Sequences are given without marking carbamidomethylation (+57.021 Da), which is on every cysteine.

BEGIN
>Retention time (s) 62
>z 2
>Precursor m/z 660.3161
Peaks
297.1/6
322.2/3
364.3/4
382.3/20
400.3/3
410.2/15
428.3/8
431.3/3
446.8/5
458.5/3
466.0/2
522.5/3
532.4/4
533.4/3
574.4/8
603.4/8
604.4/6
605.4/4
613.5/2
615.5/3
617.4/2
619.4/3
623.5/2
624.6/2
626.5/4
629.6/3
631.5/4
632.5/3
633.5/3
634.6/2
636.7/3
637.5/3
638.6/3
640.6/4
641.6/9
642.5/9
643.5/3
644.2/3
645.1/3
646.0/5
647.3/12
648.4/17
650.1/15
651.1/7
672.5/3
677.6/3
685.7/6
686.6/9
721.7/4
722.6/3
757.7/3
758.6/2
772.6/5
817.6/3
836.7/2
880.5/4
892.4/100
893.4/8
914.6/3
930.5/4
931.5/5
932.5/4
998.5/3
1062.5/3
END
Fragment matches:
y2+ +FR: 322.2
y5+ +PND: 648.4
y7+ +PF: 892.4
y9+ +GI: 1062.5
b4+: 428.3
b6+ +PF: 672.5
b9+ +PND: 998.5
b3-H2O+: 297.1
b4-H2O+: 410.2
a4+: 400.3
y7+ isotope: 893.4
First choice: EQGIPFPNDFR
Conf.: good, 90%
Mods: none; Chemical formula: C60H86N16O18; Monoisotopic mass: 1318.6306 Da; Mass error: -9.8 ppm; Share of listed intensity explained: 41%; Bonds covered: 4 of 10; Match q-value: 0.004; Residues the ladder does not order: E1-Q2, G3-I4, P5-F6, P7-D9, F10-R11

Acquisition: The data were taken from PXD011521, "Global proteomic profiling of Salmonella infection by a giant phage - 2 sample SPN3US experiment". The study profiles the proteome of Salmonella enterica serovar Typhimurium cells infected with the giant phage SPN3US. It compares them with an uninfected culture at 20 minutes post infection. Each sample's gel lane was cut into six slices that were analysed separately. The digesting enzyme was trypsin. Acquired on LTQ Orbitrap Velos. Fragments were measured at unit resolution, so match them within 0.5 m/z.